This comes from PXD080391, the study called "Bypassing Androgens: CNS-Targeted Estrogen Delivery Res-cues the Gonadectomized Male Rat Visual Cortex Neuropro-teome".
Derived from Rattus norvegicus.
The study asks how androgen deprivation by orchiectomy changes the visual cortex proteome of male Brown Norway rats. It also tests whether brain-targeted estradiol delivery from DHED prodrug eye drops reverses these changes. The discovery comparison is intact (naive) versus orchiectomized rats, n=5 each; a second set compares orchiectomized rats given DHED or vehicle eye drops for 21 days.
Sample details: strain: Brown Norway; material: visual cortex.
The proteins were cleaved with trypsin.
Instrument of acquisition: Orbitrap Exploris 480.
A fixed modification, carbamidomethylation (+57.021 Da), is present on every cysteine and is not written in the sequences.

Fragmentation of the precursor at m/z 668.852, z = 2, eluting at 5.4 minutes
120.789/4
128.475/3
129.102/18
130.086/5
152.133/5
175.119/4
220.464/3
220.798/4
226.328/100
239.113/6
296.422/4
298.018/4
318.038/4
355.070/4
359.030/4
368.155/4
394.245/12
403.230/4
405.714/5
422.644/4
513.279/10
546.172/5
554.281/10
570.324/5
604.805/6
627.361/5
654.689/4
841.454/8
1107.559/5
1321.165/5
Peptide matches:
1. KTHETLSHAGQK, 0.90
Monoisotopic mass: 1335.6895 Da
Matched intensity: 21%
Bond coverage: 4 of 11
Protein: TPD52 like 1 (Tpd52l1, A0A8I6G8U7)
Fragment assignments: 129.102 is y1-H2O; 130.086 is y1-NH3; 403.230 is y4; 554.281 is y10 2+; 604.805 is y11 2+; 841.454 is y8; 1107.559 is y10